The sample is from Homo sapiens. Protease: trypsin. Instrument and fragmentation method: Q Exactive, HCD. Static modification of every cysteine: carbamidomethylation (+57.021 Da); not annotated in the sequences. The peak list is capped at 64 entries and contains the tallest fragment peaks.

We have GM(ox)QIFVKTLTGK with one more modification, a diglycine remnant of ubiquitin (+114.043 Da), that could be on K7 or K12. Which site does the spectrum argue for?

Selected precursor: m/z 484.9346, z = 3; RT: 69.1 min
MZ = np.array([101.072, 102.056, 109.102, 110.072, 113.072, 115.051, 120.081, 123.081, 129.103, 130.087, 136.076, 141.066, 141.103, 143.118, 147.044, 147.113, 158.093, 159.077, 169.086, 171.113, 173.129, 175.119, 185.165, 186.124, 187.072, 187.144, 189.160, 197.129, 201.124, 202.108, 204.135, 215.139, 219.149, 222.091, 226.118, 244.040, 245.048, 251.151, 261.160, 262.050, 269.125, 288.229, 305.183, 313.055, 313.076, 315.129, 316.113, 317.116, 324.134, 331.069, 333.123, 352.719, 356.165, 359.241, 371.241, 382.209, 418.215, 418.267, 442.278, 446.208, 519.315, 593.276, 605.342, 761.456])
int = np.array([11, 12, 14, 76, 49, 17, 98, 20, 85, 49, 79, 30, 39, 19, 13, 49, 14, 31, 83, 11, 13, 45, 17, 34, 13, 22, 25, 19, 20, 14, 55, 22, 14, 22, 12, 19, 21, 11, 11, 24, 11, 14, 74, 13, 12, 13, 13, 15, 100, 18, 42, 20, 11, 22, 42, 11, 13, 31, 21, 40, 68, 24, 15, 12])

It is K7, and not K12, that fits y_2 at 204.135, y_3 at 305.183 and y_5 at 519.315. The site is K7: GM(ox)QIFVK(gg)TLTGK.

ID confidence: 0.99
Interpreted peaks: 147.113 (y_1), 204.135 (y_2), 305.183 (y_3), 418.267 (y_4), 519.315 (y_5), 761.456 (y_6), 333.123 (b_3), 446.208 (b_4), 593.276 (b_5), 129.103 (y_1-H2O), 130.087 (y_1-NH3), 186.124 (y_2-H2O), 201.124 (y_4-NH3^2), 141.066 (b_2-CH4SO), 269.125 (b_3-CH4SO), 382.209 (b_4-CH4SO), 418.215 (a_4), 101.072 (Imm-Q), 120.081 (Imm-F)